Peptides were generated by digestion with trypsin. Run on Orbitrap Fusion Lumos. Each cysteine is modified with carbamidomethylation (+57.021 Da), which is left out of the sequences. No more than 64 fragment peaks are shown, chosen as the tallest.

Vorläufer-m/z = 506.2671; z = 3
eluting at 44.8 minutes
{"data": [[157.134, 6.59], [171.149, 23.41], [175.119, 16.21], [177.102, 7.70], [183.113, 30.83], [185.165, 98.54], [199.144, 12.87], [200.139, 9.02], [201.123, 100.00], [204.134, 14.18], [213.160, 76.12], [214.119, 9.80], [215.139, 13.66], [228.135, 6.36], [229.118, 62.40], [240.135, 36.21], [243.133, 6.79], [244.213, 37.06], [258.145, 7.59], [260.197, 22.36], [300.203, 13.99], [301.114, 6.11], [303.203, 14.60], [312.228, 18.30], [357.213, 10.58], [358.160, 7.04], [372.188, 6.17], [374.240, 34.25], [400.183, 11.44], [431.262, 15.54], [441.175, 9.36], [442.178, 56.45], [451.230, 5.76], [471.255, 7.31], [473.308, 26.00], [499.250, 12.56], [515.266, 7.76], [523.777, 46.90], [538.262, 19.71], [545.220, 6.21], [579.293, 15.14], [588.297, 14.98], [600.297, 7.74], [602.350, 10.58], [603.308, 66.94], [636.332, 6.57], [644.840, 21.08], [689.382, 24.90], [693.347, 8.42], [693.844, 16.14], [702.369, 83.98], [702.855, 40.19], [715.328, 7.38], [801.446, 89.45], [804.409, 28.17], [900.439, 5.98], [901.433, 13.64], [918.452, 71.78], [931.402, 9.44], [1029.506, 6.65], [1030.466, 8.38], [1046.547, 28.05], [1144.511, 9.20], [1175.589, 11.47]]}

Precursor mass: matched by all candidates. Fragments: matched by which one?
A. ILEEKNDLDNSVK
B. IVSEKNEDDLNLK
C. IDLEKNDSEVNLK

C
b and y ions matched to peaks: 0 for A, 5 for B and 13 for C.

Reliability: 99%
Ions assigned: 260.20 -> y2, 374.24 -> y3, 473.31 -> y4, 602.35 -> y5, 689.38 -> y6, 804.41 -> y7, 918.45 -> y8, 1046.55 -> y9, 523.78 -> y9^2+, 1175.59 -> y10, 588.30 -> y10^2+, 644.84 -> y11^2+, 229.12 -> b2, 357.21 -> y3-NH3, 900.44 -> y8-H2O, 901.43 -> y8-NH3, 515.27 -> y9-NH3^2+, 579.29 -> y10-H2O^2+, 636.33 -> y11-NH3^2+, 693.35 -> y12-H2O^2+, 693.84 -> y12-NH3^2+, 201.12 -> a2, 358.16 -> DLE internal, 372.19 -> EKN internal